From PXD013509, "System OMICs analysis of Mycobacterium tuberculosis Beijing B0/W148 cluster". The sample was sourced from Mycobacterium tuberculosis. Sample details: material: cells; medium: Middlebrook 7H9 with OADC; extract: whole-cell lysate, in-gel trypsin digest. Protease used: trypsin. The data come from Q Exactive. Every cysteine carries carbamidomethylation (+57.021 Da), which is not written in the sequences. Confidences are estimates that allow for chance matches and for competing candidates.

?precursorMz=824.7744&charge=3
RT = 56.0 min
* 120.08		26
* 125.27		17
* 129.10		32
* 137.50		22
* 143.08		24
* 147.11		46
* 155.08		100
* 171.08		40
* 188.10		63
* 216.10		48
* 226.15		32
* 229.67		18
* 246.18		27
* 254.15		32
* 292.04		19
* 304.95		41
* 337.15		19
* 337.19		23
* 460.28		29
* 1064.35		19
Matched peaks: 147.11 y1 +K, 246.18 y2 +V, 460.28 y4 +DV, 216.10 b2 +NT, 129.10 y1-H2O, 188.10 a2, 254.15 internal PGV, 120.08 imm(F)
Sequences that fit:
1. NTPGVTGFVGATSRPSALALDDVVK (weak)
Neutral mass: 2471.301 Da